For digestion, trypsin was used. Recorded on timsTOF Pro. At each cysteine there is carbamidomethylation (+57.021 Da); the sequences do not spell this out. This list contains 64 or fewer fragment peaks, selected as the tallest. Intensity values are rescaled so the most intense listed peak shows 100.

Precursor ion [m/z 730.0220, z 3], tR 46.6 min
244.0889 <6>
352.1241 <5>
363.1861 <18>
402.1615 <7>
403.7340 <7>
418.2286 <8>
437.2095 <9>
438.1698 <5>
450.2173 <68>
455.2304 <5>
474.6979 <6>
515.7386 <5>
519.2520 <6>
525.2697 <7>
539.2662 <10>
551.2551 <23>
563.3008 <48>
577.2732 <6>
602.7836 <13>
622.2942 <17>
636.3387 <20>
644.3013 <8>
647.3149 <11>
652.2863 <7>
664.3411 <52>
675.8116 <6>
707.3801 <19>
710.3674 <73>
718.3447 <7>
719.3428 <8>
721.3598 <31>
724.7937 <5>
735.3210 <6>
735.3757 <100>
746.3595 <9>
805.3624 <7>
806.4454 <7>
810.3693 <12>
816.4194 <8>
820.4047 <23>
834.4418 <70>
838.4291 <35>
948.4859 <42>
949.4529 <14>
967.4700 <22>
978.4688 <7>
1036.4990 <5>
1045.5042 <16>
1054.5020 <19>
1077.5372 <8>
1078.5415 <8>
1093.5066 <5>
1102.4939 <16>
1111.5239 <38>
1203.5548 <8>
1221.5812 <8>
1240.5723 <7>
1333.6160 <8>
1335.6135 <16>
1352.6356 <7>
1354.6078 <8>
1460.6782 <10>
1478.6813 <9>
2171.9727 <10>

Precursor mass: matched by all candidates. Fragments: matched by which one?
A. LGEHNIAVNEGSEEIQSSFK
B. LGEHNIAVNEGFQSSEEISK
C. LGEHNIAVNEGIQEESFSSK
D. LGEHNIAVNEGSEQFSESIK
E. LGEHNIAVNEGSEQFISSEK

Select E (LGEHNIAVNEGSEQFISSEK). The b and y ion matches total 16 for A, 12 for B, 12 for C, 19 for D and 21 for E.

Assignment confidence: 0.99
Annotated peaks:
363.1861  y3
402.1615  int GSEQ
437.2095  b4
438.1698  int GEHN
450.2173  y4
539.2662  b10^2
551.2551  b5
563.3008  y5
602.7836  b12-17^2
647.3149  b6-17
664.3411  b6
675.8116  b13^2
707.3801  a7
710.3674  y6
718.3447  b7-17
735.3757  b7
806.4454  a8
834.4418  b8
838.4291  y7
948.4859  b9
949.4529  y8-18
967.4700  y8
1036.4990  y9-18
1054.5020  y9
1077.5372  b10
1078.5415  b10 M+1
1093.5066  y10-18
1111.5239  y10
1221.5812  b12
1240.5723  y11
1354.6078  y12
1460.6782  b14-18
1478.6813  b14